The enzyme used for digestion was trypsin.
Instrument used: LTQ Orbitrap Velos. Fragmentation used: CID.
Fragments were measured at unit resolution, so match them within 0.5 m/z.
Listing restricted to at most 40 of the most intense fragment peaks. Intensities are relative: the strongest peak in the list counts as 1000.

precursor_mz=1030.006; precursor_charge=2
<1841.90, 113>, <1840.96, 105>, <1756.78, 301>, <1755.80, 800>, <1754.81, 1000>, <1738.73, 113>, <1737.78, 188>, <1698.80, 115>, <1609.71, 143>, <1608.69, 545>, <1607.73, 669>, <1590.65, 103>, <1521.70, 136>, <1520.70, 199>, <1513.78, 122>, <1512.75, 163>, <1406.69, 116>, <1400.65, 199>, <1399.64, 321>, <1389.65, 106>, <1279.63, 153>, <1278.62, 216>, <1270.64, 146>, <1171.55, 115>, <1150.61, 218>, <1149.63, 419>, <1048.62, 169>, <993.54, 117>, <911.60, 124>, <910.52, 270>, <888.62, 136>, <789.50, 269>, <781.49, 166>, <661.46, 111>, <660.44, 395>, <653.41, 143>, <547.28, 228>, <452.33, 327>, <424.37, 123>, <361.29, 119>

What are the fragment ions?
y3	361.29
y5	547.28
y6	660.44
y7	789.50
y8	888.62
y9	1048.62
y10	1149.63
y11	1278.62
y12	1406.69
y13	1520.70
y14	1607.73
b1	452.33
b3	653.41
b4	781.49
b5	910.52
b7	1171.55
b8	1270.64
b9	1399.64
b10	1512.75
b12	1698.80
y12-NH3	1389.65
y14-NH3	1590.65
b6-H2O	993.54
a1	424.37
y6 iso1	661.46
b5 iso1	911.60
y10 iso1	1150.61
y11 iso1	1279.63
b9 iso1	1400.65
b10 iso1	1513.78
y13 iso1	1521.70
y14 iso1	1608.69

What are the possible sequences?
  [iTRAQ8plex]-FSNQETC[Carbamidomethyl]VEIGESVR [high, 99%]

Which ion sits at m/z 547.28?
Ion: y5. m/z: 547.28. Corresponds to the last 5 residues (GESVR), charge 1+.

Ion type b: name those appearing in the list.
b1, b3, b4, b5, b7, b8, b9, b10 and b12.

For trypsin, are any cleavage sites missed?
No, none.